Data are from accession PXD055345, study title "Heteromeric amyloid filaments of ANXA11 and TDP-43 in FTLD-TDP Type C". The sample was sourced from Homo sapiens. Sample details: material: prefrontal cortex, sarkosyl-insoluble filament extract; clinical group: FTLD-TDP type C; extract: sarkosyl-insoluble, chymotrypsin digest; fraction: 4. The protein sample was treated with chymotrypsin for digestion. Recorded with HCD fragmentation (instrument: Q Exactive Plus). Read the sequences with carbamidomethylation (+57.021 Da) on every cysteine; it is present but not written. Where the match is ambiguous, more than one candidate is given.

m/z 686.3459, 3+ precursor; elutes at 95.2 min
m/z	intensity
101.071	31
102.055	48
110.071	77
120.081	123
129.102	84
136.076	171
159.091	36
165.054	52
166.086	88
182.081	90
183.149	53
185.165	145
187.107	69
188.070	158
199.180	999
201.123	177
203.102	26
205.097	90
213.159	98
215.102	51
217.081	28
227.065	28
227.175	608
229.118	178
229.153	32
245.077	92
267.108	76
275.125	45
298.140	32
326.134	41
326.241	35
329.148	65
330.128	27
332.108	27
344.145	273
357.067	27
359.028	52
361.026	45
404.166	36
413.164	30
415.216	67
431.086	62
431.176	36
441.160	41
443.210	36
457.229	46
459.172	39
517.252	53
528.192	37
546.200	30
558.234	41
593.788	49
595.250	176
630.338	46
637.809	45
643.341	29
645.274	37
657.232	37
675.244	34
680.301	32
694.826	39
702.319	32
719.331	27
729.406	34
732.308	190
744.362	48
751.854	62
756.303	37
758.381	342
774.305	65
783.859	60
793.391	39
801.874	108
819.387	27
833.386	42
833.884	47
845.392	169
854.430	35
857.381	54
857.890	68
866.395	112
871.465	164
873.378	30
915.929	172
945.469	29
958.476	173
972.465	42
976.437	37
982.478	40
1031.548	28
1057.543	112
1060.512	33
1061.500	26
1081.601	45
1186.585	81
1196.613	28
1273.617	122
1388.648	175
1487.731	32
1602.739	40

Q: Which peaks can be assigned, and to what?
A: 102.055 -> imm E | 110.071 -> imm H | 120.081 -> imm F | 136.076 -> imm Y | 166.086 -> y1+ | 185.165 -> int LV-CO | 187.107 -> int DV-CO | 199.180 -> a2+ | 201.123 -> int VE-CO | 213.159 -> int LV | 215.102 -> int DV | 217.081 -> int SE | 227.065 -> int ED-H2O | 227.175 -> b2+ | 229.118 -> int VE | 245.077 -> int ED | 267.108 -> int HE | 275.125 -> int HH | 326.134 -> int VED-H2O | 326.241 -> b3+ | 329.148 -> y2+ | 330.128 -> int DVD | 332.108 -> int DSE | 344.145 -> int VED | 404.166 -> int HHE | 431.176 -> int VDSE | 443.210 -> int VEDV | 457.229 -> int LVED | 459.172 -> int EDVD | 517.252 -> int LHHE | 595.250 -> y4+ | 694.826 -> y11++ | 732.308 -> y5+ | 744.362 -> y12++ | 801.874 -> y13++ | 845.392 -> y6+ | 857.381 -> y14-H2O++ | 857.890 -> y14-H2O++ 13C | 866.395 -> y14++ | 915.929 -> y15++ | 958.476 -> y7+ | 972.465 -> y16++ | 982.478 -> b9-H2O+ | 1057.543 -> y8+ | 1186.585 -> y9+ | 1273.617 -> y10+ | 1388.648 -> y11+ | 1602.739 -> y13+

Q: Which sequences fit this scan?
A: ILVEDVDSEVILHHEYF, probability 99%

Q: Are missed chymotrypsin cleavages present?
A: Cleavage was missed after L2, L12 and Y16, for a total of 3.